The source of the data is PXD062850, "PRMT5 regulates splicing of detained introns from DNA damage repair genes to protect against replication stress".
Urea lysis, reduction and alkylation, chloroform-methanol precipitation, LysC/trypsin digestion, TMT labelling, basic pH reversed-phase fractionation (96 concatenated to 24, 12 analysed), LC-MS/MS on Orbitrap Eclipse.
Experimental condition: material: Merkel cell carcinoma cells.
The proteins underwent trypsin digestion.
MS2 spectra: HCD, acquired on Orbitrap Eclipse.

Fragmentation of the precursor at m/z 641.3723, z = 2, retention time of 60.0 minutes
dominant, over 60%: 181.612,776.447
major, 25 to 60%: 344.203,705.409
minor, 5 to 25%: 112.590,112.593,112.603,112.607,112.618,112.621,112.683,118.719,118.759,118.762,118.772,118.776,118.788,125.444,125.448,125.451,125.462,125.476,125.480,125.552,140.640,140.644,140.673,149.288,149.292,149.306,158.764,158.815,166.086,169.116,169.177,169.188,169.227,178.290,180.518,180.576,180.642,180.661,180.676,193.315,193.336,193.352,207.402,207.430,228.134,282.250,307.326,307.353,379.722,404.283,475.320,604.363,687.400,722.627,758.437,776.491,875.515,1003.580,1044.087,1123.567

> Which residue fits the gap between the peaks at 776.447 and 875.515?
The observed gap, 99.068, agrees with the residue mass of valine (V), 99.068.

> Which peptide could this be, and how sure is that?
(+304.21)-VAETAVQLF (confidence 99%)

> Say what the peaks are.
- y1, 166.086
- b1, 404.283
- b2, 475.320
- b3, 604.363
- b4-18, 687.400
- b4, 705.409
- b5-18, 758.437
- b5, 776.447
- b6, 875.515
- b7, 1003.580

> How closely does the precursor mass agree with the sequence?
A theoretical m/z of 641.3723 puts the error at 0.0 ppm.

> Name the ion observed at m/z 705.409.
The peak at m/z 705.409 is assigned to b4, which represents the first 4 residues (VAET), charge 1+.